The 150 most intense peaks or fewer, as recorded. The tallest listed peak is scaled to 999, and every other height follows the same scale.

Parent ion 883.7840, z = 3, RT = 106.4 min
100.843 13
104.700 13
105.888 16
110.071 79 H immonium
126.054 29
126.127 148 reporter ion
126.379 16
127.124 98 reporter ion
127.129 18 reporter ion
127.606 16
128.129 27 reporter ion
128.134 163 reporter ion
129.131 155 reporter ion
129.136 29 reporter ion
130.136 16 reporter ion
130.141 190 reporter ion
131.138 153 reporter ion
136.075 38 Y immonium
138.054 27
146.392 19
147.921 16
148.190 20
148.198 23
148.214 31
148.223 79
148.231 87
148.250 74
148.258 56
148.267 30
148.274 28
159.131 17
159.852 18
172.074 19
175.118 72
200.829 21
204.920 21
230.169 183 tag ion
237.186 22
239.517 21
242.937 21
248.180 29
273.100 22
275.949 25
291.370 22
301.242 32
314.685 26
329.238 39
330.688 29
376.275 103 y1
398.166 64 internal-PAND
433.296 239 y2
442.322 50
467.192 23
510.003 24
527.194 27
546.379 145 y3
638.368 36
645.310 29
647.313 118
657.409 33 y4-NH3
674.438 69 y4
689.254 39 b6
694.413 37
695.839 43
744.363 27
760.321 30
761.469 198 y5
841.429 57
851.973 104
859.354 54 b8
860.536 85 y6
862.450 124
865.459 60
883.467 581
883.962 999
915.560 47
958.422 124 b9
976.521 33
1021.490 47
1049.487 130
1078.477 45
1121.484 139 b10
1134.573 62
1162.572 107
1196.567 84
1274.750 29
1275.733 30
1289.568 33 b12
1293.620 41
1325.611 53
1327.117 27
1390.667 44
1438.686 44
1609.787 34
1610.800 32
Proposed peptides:
1. YESGDHVAVYPANDSALVSQLGK[+229.1629] (99%)
Modifications: a TMT 6/10/11-plex tag on K23
Share of listed intensity explained: 38%
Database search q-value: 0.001
Protein: NADPH--cytochrome P450 reductase (POR, A0ABI7WFJ3)
Protein's organism: Felis catus
Neutral mass: 2648.330 Da
Residues the ladder does not order: Y1-H6, V7-A8, P11-A12, N13-L17

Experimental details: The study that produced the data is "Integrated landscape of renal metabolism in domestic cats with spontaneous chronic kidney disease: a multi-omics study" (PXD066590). The specimen is from Felis catus. Recorded for this sample: material: kidney cortex. Proteins were proteolysed with trypsin. The data come from Orbitrap Fusion Lumos.